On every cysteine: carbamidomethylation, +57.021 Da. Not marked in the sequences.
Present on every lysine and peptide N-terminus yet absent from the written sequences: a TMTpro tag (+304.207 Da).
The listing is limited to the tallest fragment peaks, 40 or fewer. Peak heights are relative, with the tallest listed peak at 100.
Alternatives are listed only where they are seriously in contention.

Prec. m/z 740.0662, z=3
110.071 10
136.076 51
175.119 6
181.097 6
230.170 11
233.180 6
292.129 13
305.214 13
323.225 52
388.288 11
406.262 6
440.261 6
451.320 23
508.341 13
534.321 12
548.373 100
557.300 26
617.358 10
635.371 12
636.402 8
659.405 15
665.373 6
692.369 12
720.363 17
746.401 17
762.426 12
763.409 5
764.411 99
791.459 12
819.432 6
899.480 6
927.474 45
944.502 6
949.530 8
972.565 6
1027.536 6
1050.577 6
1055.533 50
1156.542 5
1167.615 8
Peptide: TQTEYQLTSADQPK - 99%
Mass error: -0.3 ppm
Intensity explained: 68%
Bonds covered: 11 of 13
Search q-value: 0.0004
Source protein: Neuron-specific vesicular protein calcyon (Caly, P58821)
Protein's organism: Rattus norvegicus
Measured neutral mass: 2217.177 Da
Order taken from the database: S9-A10, D11-Q12
Fragment assignments: imm. Y = 136.076; int. YQ = 292.129; cleaved tag = 305.214; b1 = 406.262; y1 = 451.320; b2 = 534.321; y2 = 548.373; b3-H2O = 617.358; b3 = 635.371; y3-NH3 = 659.405; b4-H2O = 746.401; b4 = 764.411; y4 = 791.459; a5 = 899.480; b5 = 927.474; y6 = 949.530; a6 = 1027.536; y7 = 1050.577; b6 = 1055.533

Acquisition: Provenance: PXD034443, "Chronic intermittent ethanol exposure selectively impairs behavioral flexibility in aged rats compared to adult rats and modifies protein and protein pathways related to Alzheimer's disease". Sample source (organism): Rattus norvegicus. Recorded for this sample: material: hippocampus; time: young adult (8 weeks old at start); tmt mix: ethanol gavage and water gavage rats; fraction: 20. Protease used: trypsin. Measured on Q Exactive HF.